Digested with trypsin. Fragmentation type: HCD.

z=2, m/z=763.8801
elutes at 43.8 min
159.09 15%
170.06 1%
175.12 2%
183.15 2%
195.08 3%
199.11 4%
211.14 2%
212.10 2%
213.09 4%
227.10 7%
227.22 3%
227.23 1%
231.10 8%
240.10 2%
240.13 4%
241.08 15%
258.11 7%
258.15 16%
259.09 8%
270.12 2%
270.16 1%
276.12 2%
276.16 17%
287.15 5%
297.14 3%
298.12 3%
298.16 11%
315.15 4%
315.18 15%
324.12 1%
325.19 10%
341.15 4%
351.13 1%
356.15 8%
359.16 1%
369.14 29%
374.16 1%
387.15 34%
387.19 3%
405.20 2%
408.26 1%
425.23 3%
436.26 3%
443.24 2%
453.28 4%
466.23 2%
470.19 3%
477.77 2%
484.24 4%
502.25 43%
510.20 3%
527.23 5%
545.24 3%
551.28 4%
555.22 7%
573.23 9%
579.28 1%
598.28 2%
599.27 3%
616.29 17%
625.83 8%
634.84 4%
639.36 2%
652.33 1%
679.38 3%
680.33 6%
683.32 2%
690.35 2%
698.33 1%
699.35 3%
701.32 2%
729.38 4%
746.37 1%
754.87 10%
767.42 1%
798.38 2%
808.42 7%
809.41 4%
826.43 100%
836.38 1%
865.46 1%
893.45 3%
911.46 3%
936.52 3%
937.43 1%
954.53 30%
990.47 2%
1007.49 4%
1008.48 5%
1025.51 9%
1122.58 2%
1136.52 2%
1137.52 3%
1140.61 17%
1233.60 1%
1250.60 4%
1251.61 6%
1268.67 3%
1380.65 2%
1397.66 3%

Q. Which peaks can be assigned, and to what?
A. {"276.16": "y2", "405.20": "y3", "502.25": "y4", "616.29": "y5", "729.38": "y6", "826.43": "y7", "954.53": "y8", "477.77": "y8++", "1140.61": "y9", "1268.67": "y10", "634.84": "y10++", "259.09": "b2", "387.15": "b3", "573.23": "b4", "701.32": "b5", "798.38": "b6", "911.46": "b7", "1025.51": "b8", "1251.61": "b10", "1380.65": "b11", "258.15": "y2-H2O", "387.19": "y3-H2O", "484.24": "y4-H2O", "598.28": "y5-H2O", "599.27": "y5-NH3", "808.42": "y7-H2O", "809.41": "y7-NH3", "936.52": "y8-H2O", "625.83": "y10-H2O++", "690.35": "y11-H2O++", "241.08": "b2-H2O", "369.14": "b3-H2O", "555.22": "b4-H2O", "683.32": "b5-H2O", "893.45": "b7-H2O", "1007.49": "b8-H2O", "1008.48": "b8-NH3", "1233.60": "b10-H2O", "231.10": "a2", "359.16": "a3", "545.24": "a4", "754.87": "precursor-H2O++", "183.15": "internal PI-CO", "199.11": "internal PE-CO", "211.14": "internal PI", "212.10": "internal NP", "227.10": "internal PE", "240.10": "internal EQ-H2O", "258.11": "internal EQ", "287.15": "internal QW-CO", "315.15": "internal QW", "315.18": "internal WK", "325.19": "internal PIN", "341.15": "internal NPE", "356.15": "internal PEE", "443.24": "internal QWK", "453.28": "internal KPIN", "470.19": "internal NPEE", "551.28": "internal PINPE", "680.33": "internal PINPEE", "159.09": "imm. W"}

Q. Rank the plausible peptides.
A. EEQWKPINPEEK
Certainty: 0.99
Also possible: none